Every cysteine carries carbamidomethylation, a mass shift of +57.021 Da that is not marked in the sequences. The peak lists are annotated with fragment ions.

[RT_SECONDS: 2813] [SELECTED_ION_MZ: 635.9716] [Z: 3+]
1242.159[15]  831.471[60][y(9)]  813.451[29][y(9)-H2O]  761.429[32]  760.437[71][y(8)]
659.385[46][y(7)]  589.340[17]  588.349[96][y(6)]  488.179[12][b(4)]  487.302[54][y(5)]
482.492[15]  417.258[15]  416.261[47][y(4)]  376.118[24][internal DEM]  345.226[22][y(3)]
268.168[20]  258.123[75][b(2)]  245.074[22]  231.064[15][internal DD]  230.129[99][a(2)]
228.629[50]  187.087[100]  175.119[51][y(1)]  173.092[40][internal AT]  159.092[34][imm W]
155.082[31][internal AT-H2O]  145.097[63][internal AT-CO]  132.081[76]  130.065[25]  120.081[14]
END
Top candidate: AWDDVDEMIATATAAAVR (99%)
Precursor error: -0.4 ppm | Matched intensity: 68% | Backbone bonds with an ion: 10 of 17 | Order taken from the database: A1-W2, V5-I9, A16-V17

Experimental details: The digest was prepared with trypsin. Fragmentation by HCD; spectra measured on Q Exactive HF.